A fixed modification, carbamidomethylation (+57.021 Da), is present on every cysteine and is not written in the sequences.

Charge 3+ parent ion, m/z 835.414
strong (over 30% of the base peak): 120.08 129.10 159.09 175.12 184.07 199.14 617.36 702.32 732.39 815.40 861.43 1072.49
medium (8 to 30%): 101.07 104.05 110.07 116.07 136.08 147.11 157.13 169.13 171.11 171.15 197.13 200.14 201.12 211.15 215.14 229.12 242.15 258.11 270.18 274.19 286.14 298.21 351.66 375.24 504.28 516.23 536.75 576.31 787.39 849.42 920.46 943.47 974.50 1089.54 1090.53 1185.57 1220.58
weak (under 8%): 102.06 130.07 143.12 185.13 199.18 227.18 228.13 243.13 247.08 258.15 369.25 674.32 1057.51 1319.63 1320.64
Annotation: 1072.49 = b8 | 175.12 = y1 | 815.40 = b6 | 702.32 = b5 | 861.43 = y7 | 732.39 = y6 | 159.09 = W immonium | 617.36 = y5 | 258.11 = internal-QE | 1089.54 = y9 | 536.75 = b8^2+ | 1220.58 = y10 | 974.50 = y8 | 375.24 = y3 | 101.07 = Q immonium | 201.12 = internal-TV | 1185.57 = b9 | 104.05 = M immonium | 351.66 = b5^2+ | 516.23 = b4 | 504.28 = y4 | 943.47 = b7 | 242.15 = internal-IQ | 229.12 = internal-DL | 215.14 = internal-EL-CO | 274.19 = y2 | 1320.64 = y11 isotope | 674.32 = a5 | 1319.63 = y11 | 102.06 = E immonium | 247.08 = internal-MD | 243.13 = internal-EL
Likeliest peptide: RACQWIQELVMDLEDIETVR
Certainty: 0.99
Also possible: -
Calculated mass: 2503.2199 Da | Explained intensity: 54% | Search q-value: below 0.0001 | From protein: Adenylosuccinate lyase (ad-4, Q7SBI4)

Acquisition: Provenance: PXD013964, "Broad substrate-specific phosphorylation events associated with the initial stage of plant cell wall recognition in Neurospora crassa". Organism(s): Neurospora crassa. Experimental condition: strain: FGSC 2489; genotype: wild type; medium: Vogel's salts, pre-grown on 2% sucrose; treatment: cellobiose; dose: 0.5%; time: 2 minute. Proteins were digested with trypsin. For these measurements the instrument was Q Exactive.